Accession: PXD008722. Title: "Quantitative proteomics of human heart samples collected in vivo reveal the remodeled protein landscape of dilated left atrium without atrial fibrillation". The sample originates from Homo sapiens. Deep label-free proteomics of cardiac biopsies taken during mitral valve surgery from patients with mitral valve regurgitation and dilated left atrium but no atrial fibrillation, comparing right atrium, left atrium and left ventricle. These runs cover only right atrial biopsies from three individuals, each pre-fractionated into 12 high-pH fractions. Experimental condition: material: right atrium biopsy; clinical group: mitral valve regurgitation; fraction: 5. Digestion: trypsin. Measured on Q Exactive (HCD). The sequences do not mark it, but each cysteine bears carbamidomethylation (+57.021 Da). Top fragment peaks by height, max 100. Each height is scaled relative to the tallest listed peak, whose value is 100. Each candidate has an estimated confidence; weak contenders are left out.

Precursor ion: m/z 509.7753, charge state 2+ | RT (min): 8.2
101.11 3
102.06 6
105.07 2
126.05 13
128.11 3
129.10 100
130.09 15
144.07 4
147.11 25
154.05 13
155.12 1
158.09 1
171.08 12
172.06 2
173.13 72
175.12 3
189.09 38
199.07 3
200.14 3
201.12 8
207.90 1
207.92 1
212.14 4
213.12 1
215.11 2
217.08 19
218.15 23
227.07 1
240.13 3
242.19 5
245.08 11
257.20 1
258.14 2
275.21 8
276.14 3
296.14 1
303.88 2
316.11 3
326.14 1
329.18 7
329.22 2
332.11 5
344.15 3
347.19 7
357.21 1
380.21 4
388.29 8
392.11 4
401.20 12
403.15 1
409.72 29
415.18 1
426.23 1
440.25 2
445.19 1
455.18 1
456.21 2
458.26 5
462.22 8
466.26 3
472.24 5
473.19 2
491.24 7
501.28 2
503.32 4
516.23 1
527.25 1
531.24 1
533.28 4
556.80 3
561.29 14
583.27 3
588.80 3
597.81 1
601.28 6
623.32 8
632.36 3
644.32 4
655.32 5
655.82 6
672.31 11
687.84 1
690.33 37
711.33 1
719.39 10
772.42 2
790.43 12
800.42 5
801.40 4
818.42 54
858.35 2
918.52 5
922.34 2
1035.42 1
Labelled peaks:
mz,ion
101.11,Imm-K
102.06,Imm-E
129.10,y1-H2O+
130.09,y1-NH3+
147.11,y1+
173.13,a2+
200.14,y2-H2O+
201.12,b2+
217.08,internal DE-CO
218.15,y2+
227.07,internal DE-H2O
240.13,internal KE-H2O
242.19,internal IK
245.08,internal DE
258.14,internal KE
316.11,internal DEA
326.14,internal EVD-H2O
329.18,y3-H2O+
329.22,b3+
344.15,internal EVD
347.19,y3+
357.21,internal KEV
401.20,b7++
409.72,y7++
415.18,internal VDEA
440.25,b4-H2O+
445.19,y4-NH3+
458.26,b4+
462.22,y4+
466.26,y8++
472.24,internal KEVD
473.19,internal EVDE
561.29,y5+
690.33,y6+
800.42,y7-H2O+
801.40,b7+
818.42,y7+
Call: SIKEVDEAK 0.99
Mods: none | Elemental formula: C43H75N11O17 | Explained intensity: 66% | Bond coverage: 8 of 8 | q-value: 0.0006 | Protein: Calpastatin (CAST, P20810) | Protein's organism: Homo sapiens